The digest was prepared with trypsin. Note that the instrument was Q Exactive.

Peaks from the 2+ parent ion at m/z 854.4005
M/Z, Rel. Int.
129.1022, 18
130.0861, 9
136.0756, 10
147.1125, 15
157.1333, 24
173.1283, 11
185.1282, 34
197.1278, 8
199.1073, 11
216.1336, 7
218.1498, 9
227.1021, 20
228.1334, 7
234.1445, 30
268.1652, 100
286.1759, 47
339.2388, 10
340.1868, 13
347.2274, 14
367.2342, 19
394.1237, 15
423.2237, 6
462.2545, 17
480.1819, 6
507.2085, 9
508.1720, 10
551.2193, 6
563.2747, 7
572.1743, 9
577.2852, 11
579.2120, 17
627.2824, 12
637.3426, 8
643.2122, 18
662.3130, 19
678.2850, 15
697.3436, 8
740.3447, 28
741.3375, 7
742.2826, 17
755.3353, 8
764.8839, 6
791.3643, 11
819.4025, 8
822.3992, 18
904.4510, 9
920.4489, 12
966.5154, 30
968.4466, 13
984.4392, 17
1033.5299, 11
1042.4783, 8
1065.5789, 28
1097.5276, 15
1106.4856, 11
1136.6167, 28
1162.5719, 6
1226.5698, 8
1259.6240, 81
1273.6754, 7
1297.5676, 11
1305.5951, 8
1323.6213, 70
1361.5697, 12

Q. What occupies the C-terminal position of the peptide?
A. K = lysine.

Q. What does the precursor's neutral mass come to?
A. Taking the proton mass 1.00728 off the m/z and then multiplying by 2 gives 1706.786 Da.

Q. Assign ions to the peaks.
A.
m/z 147.11: y1 +K
m/z 234.14: y2 +S
m/z 347.23: y3 +L
m/z 462.25: y4 +D
m/z 577.29: y5 +D
m/z 740.34: y6 +Y
m/z 966.52: y8 +II
m/z 1065.58: y9 +V
m/z 1136.62: y10 +A
m/z 1273.68: y11 +H
m/z 637.34: y11++
m/z 572.17: b5
m/z 643.21: b6 +A
m/z 742.28: b7 +V
m/z 968.45: b9 +II
m/z 1361.57: b12 +YDD
m/z 129.10: y1-H2O
m/z 130.09: y1-NH3
m/z 216.13: y2-H2O
m/z 579.21: b6-CH4SO
m/z 678.29: b7-CH4SO
m/z 791.36: b8-CH4SO
m/z 904.45: b9-CH4SO
m/z 1297.57: b12-CH4SO
m/z 822.40: precursor-CH4SO++
m/z 394.12: int(YDD)
m/z 507.21: int(IYDD)
m/z 136.08: immonium Y

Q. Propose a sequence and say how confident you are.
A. DN(+0.98)GM(+15.99)HAVIIYDDLSK
P(correct): 0.95
Not ruled out: n/a

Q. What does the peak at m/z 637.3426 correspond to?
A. mz=637.3426; ion=y11++; description=the last 11 residues (HAVIIYDDLSK), charge 2+

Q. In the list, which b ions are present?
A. b5, b6, b7, b9 and b12.

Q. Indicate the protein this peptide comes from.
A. ATP synthase subunit alpha (MEDL_55948, A0A8S3UNN8), residues 301 to 315; the same sequence is also encoded elsewhere (other genes: 1).

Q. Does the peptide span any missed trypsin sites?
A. None present.